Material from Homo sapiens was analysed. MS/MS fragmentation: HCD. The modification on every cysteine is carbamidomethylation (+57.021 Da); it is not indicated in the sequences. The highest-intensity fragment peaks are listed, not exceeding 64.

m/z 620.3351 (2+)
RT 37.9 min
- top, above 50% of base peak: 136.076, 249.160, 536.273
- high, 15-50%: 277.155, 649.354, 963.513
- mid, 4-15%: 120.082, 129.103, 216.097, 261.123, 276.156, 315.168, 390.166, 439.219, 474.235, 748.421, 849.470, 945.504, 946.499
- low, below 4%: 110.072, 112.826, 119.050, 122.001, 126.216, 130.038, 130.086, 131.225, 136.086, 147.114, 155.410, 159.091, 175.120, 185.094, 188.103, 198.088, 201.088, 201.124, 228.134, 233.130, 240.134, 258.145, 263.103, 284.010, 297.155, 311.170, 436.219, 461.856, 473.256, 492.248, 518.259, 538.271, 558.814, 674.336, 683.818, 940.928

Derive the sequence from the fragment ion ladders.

With a charge of 2+, the precursor at m/z 620.3351 amounts to 1238.656 Da as a neutral molecule.

y series from the C-terminal end, starting value H2O + H+ (19.018):
y1 147.114: +128.096 = K
y2 276.156: +129.042 = E
y3 439.219: +163.063 = Y
y4 536.273: +97.054 = P
y5 649.354: +113.081 = L/I
y6 748.421: +99.067 = V
y7 849.470: +101.049 = T
y8 963.513: +114.043 = N
MH+ - last y ion: 276.15 = possibly L/I + Y

Beginning at a proton (1.007), read the b ions from the N-terminus:
b2 277.155: +276.148 = possibly L/I + Y
b4 492.248: +215.093 = possibly N + T, or Q + S

Together the steps give [276.148 Da]NTVLPYEK, with each open stretch written as its mass. Read L as L or I.

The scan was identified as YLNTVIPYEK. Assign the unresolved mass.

276.148 = YL (calculated 276.147)
Calculated mass 1238.655 Da; observed 1238.656 Da.

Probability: 99%
Peak labels: 129.103 is y1-18, 130.086 is y1-17, 136.076 is Y immonium, 147.114 is y1, 188.103 is internal NT-28, 198.088 is internal NT-18, 201.124 is internal TV, 216.097 is internal NT, 228.134 is internal LN, 233.130 is internal PY-28, 249.160 is a2, 258.145 is y2-18, 261.123 is internal PY, 276.156 is y2, 277.155 is b2, 297.155 is internal NTV-18, 315.168 is internal NTV, 390.166 is internal PYE, 439.219 is y3, 473.256 is y8-18^2+, 474.235 is b4-18, 492.248 is b4, 518.259 is y4-18, 536.273 is y4, 649.354 is y5, 748.421 is y6, 849.470 is y7, 945.504 is y8-18, 946.499 is b8-18, 963.513 is y8